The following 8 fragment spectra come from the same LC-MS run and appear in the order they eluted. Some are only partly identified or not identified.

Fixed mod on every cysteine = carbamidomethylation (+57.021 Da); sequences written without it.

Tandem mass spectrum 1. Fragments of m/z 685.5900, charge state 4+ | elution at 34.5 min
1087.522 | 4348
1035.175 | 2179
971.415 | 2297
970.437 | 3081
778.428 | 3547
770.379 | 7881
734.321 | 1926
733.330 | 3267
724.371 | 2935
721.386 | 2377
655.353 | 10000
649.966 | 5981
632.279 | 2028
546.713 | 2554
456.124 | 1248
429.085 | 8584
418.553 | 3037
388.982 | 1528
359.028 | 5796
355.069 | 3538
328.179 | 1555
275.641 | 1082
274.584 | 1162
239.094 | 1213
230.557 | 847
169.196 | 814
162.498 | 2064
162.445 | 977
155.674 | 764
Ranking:
1. [-17.0265]-QTPQHGTPASVITITHHKS[+79.9663]PPASQR, 85%
Elemental formula: C115H184N37O39P | Mass error: +0.7 ppm | Explained intensity: 45% | Protein: Oxysterol-binding protein (osbpl10b, A0A6P6R1S7) | Precursor neutral mass: 2738.331 Da | Residues whose order the peaks leave open: Q1-G6, P8-V11, T13-S19, P20-R25
Fragment annotation: 328.18 [y6++]; 632.28 [b6]; 655.35 [y6]; 721.39 [y13-H3PO4++]; 724.37 [y7-H3PO4]; 733.33 [b7]; 770.38 [y13++]; 970.44 [b10-H2O]; 971.42 [b10-NH3]; 1087.52 [b11]

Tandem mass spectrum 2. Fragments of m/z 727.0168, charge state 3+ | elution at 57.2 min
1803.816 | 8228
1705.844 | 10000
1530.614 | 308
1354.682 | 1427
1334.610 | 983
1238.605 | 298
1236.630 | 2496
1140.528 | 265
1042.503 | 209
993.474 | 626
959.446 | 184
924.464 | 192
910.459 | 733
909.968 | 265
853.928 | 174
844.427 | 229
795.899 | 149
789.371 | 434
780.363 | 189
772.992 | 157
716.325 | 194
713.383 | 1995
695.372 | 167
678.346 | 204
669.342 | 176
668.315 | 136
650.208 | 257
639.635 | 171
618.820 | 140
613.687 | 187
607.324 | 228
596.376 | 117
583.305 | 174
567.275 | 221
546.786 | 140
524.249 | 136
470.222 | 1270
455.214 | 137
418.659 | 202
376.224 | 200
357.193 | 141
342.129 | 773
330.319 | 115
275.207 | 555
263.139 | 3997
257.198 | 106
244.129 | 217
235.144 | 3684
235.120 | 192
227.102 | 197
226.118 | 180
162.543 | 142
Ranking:
1. VYLPEDKPPPYS[+79.9663]PPEDKK, 90%
Elemental formula: C98H148N21O33P | Mass error: -0.0 ppm | Explained intensity: 83% | Precursor neutral mass: 2178.029 Da | Residues whose order the peaks leave open: V1-Y2, P4-E5, D6-K7, P8-S12, P13-D16
Fragment annotation: 227.10 [int PE]; 235.14 [a2]; 244.13 [int DK]; 257.20 [y2-H2O]; 263.14 [b2]; 275.21 [y2]; 342.13 [int PED]; 357.19 [y6++]; 376.22 [b3]; 455.21 [int LPED]; 470.22 [int PEDK]; 567.28 [int PEDKP]; 618.82 [y11-H3PO4++]; 639.64 [y16+++]; 695.37 [y6-H2O]; 713.38 [y6]; 780.36 [y13-H2O++]; 789.37 [y13++]; 909.97 [y16-H3PO4++]; 1236.63 [y11-H3PO4]; 1334.61 [y11]; 1705.84 [y15-H3PO4]; 1803.82 [y15]

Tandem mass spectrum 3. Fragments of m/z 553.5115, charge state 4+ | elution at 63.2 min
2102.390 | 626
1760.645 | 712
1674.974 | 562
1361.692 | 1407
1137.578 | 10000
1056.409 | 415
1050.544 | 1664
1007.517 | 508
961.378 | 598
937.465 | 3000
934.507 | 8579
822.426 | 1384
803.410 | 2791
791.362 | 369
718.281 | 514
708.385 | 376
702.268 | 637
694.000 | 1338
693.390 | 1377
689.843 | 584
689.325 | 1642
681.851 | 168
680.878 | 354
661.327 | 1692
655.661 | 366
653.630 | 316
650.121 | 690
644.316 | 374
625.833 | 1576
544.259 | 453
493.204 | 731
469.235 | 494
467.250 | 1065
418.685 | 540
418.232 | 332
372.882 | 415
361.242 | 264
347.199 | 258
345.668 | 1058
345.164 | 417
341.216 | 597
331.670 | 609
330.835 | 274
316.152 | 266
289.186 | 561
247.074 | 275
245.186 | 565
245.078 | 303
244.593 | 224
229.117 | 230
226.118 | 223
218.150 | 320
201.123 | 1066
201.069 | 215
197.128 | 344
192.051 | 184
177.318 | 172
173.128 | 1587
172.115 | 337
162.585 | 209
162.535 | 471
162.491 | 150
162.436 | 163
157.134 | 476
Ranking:
1. MDKNNDDQISLDEFKEAAK, 99%
Elemental formula: C92H147N25O36S | Mass error: +0.3 ppm | Explained intensity: 45% | Protein: Visinin-like protein 1 (LOC113117716, A0A6P6R9G7) | Precursor neutral mass: 2210.017 Da | Residues whose order the peaks leave open: K3-D6, D7-Q8, F14-K15, A18-K19
Fragment annotation: 201.12 [y2-NH3]; 218.15 [y2]; 229.12 [int LD]; 245.08 [int DE]; 247.07 [b2]; 289.19 [y3]; 316.15 [int SLD]; 347.20 [y6++]; 418.23 [y4]; 469.24 [y8++]; 625.83 [y11++]; 655.66 [y17+++]; 693.39 [y6]; 694.00 [y18+++]; 718.28 [b6]; 822.43 [y7]; 937.47 [y8]; 961.38 [b8]; 1050.54 [y9]; 1137.58 [y10]; 1361.69 [y12-NH3]

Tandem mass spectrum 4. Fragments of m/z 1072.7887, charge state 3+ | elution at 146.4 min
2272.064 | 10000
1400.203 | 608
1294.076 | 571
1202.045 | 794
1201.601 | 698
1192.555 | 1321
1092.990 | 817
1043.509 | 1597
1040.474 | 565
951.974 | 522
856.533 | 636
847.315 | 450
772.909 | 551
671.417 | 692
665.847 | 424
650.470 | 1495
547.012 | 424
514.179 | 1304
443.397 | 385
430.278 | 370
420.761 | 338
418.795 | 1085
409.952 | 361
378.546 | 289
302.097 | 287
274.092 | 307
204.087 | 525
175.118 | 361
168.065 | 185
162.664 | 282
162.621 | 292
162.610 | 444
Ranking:
1. TEDGEWEWS[+79.9663]DDELDVESEEGKAAVAALR, 80%
2. TEDGEWEWSDDELDVES[+79.9663]EEGKAAVAALR, 5%
Protein: non-specific serine/threonine protein kinase (LOC113045871, A0A6P6JR82) | Precursor neutral mass: 3215.344 Da
Fragment annotation under the best match: 175.12 [y1]; 302.10 [int EDG]; 430.28 [y4]; 514.18 [b5-H2O]; 665.85 [y13++]; 671.42 [y7]; 772.91 [y15++]; 847.32 [b7]; 856.53 [y9]; 1043.51 [y20-H3PO4++]; 1294.08 [y23-H3PO4++]; 2272.06 [y21-H3PO4]

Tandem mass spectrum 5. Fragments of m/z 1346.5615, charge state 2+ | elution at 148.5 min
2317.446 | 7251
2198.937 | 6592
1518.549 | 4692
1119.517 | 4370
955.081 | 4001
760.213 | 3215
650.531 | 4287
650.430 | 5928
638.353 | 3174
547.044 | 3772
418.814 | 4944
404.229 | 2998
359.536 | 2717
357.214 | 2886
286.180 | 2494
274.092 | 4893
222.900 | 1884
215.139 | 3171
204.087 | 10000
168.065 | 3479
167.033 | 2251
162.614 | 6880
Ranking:
1. TLAALDALDTDGENEEEEY[+79.9663]EAWK, 50%
2. TLAALDALDT[+79.9663]DGENEEEEYEAWK, 10%
Precursor neutral mass: 2691.108 Da
Fragment annotation under the best match: 215.14 [b2]; 286.18 [b3]; 357.21 [b4]; 404.23 [y3]; 638.35 [b7-H2O]; 1518.55 [y11-NH3]

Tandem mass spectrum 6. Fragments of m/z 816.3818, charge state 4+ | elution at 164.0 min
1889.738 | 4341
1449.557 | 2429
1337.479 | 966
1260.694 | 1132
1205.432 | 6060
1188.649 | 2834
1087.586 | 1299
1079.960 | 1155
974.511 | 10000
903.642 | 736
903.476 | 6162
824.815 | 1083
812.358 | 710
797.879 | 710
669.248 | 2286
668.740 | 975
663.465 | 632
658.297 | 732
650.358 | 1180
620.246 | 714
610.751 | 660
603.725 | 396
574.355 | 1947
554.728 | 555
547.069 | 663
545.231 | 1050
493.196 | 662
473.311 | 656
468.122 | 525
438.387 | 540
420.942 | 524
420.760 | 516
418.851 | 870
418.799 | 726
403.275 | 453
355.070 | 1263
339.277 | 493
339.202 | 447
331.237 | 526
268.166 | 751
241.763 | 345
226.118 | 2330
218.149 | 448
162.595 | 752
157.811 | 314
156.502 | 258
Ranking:
1. HSHMS[+79.9663]SSGSINMLESPQLATLADDVTAALAK, 20%
2. HSHMSS[+79.9663]SGSINMLESPQLATLADDVTAALAK, 20%
3. HSHMSSSGS[+79.9663]INMLESPQLATLADDVTAALAK, 20%
4. HSHMSSS[+79.9663]GSINMLESPQLATLADDVTAALAK, 20%
Precursor neutral mass: 3261.498 Da
Fragment annotation under the best match: 218.15 [y2]; 226.12 [int PQ]; 331.24 [y3]; 339.20 [int PQL]; 473.31 [y5]; 493.20 [b4]; 574.36 [y6]; 668.74 [b12++]; 824.82 [b15-NH3++]; 903.48 [y9]; 974.51 [y10]; 1079.96 [b20-NH3++]; 1087.59 [y11]; 1188.65 [y12]; 1205.43 [b11]; 1449.56 [b13]

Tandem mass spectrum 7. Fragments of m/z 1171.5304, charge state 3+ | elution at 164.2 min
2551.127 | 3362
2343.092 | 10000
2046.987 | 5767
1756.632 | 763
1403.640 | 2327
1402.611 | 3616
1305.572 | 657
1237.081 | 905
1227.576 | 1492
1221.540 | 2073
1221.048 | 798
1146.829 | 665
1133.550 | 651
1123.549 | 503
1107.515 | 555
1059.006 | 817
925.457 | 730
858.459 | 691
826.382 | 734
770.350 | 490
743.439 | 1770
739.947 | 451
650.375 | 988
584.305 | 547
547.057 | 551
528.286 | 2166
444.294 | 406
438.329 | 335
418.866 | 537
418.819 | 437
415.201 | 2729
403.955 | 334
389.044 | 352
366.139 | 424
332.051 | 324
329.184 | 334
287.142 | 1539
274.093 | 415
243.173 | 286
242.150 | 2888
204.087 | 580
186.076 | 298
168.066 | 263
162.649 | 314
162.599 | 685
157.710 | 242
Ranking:
1. [+42.0106]-MLQLNDSVEPES[+79.9663]PGAAVLHPGDCDDGLEVVAR, 90%
Elemental formula: C144H231N40O56PS2 | Mass error: +1.6 ppm | Explained intensity: 56% | Protein: Tumor protein p63-regulated gene 1-like protein (LOC113039701, A0A6P6J0F4) | Precursor neutral mass: 3511.569 Da | Residues whose order the peaks leave open: M1-L2, N5-E9, P10-L18, G21-D24, G26-E28, V29-R32
Fragment annotation: 242.15 [int LQ]; 287.14 [b2]; 415.20 [b3]; 444.29 [y4]; 528.29 [b4]; 743.44 [y7]; 770.35 [y14++]; 826.38 [b7-H2O]; 858.46 [y8]; 925.46 [b8-H2O]; 1059.01 [y21-H3PO4++]; 1221.05 [y23++]; 1221.54 [b23-H3PO4++]; 1305.57 [y12]; 1402.61 [y13]; 2343.09 [y23-H3PO4]

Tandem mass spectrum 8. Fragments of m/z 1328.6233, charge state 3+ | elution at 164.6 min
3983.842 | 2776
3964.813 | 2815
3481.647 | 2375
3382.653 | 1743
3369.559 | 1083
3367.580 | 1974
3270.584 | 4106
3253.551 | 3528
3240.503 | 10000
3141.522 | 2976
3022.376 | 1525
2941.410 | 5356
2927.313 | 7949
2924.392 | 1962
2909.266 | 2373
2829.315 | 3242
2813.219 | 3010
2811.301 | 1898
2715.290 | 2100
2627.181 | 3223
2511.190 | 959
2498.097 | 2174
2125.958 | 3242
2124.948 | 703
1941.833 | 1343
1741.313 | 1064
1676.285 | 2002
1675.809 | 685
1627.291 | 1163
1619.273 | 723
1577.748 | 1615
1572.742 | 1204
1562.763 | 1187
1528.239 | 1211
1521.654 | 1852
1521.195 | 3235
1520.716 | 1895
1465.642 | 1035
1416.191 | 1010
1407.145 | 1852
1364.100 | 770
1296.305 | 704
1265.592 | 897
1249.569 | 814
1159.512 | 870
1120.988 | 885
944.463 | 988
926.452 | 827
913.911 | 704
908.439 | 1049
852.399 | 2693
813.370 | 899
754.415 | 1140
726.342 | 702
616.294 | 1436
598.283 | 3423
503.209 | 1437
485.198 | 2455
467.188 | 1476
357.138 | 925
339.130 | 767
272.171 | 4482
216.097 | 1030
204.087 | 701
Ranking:
1. ESASQIQSLLNSVESAVDAIDEQHSSVGSYPSKTS[+79.9663]PR, 80%
2. ESASQIQSLLNSVESAVDAIDEQHSSVGSYPS[+79.9663]KTSPR, 5%
Protein: N-terminal EF-hand calcium-binding protein 2 isoform X1 (necab2, A0A6P6MRA8) | Precursor neutral mass: 3982.848 Da
Fragment annotation under the best match: 216.10 [int SQ]; 272.17 [y2]; 357.14 [b4-H2O]; 485.20 [b5-H2O]; 503.21 [b5]; 598.28 [b6-H2O]; 616.29 [b6]; 726.34 [b7-H2O]; 754.42 [y7-H3PO4]; 813.37 [b8-H2O]; 852.40 [y7]; 913.91 [y16++]; 926.45 [b9-H2O]; 944.46 [b9]; 1120.99 [y20++]; 1159.51 [y10]; 1249.57 [y23++]; 1407.15 [y26++]; 1520.72 [y28++]; 1528.24 [y29-H3PO4++]; 1675.81 [y31-H2O++]; 1676.29 [y31-NH3++]; 1741.31 [y32++]; 1941.83 [y17]; 2125.96 [y19]; 2498.10 [y23]; 2627.18 [y24]; 2715.29 [y26-H3PO4]; 2813.22 [y26]; 2829.32 [y27-H3PO4]; 2909.27 [y27-H2O]; 2927.31 [y27]; 3022.38 [y28-H2O]; 3240.50 [y30]; 3270.58 [y31-H3PO4]; 3481.65 [y32]; 3983.84 [p]

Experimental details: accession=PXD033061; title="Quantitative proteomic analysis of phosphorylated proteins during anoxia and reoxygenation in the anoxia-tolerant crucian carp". The origin of the sample is Carassius carassius. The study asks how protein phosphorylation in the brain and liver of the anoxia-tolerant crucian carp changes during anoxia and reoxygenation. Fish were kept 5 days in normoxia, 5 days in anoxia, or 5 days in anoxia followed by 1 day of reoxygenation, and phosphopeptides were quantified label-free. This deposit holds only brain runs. Recorded for this sample: material: brain; extract: phosphopeptides (TiO2 enrichment). The proteins had been digested by trypsin. Data acquired on Q Exactive.